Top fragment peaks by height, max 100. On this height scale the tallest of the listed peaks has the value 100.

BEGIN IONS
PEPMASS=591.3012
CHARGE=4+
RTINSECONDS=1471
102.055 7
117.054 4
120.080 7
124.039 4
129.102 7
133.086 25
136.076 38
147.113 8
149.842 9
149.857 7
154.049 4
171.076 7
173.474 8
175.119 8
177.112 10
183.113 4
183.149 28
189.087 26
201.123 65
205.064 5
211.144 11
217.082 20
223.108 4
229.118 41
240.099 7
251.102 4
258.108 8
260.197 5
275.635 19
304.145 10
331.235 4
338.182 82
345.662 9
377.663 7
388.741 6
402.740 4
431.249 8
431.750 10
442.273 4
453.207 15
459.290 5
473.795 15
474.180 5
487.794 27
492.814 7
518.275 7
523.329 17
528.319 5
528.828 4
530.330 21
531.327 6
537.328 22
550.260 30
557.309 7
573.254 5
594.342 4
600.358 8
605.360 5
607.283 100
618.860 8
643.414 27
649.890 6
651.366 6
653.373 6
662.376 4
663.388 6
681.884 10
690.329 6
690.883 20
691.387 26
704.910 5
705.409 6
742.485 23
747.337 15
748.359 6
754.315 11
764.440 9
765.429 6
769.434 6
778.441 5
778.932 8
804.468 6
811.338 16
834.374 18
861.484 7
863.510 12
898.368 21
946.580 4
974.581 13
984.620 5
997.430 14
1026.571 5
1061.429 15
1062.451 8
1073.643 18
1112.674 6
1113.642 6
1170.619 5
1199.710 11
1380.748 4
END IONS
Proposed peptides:
  VEPITK(gg)HIGLVYSGM(ox)GPDYR (confidence 99%)
Modifications: a diglycine remnant of ubiquitin on K6 and oxidation on M15
Calculated mass: 2361.1787 Da
Backbone bonds with an ion: 10 of 19
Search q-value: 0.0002
Protein's organism: Mus musculus
Measured neutral mass: 2361.176 Da
Marked peaks: 102.055 is E immonium; 136.076 is Y immonium; 175.119 is y1; 201.123 is a2; 229.118 is b2; 275.635 is y4 2+; 304.145 is y5 2+; 338.182 is y2; 345.662 is y6-CH4SO 2+; 377.663 is y6 2+; 453.207 is y3; 550.260 is y4; 607.283 is y5; 691.387 is int. PITK(gg)H; 747.337 is y7-CH4SO; 754.315 is y6; 804.468 is int. PITK(gg)HI; 811.338 is y7; 834.374 is y8-CH4SO; 898.368 is y8; 997.430 is y9-CH4SO; 1061.429 is y9

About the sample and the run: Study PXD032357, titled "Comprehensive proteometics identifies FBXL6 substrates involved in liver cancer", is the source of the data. The biological material was derived from Mus musculus. Conditions of this sample: material: liver tissue; health: hepatocellular carcinoma. The sample was digested using trypsin. Fragmentation by HCD; spectra measured on Orbitrap Fusion.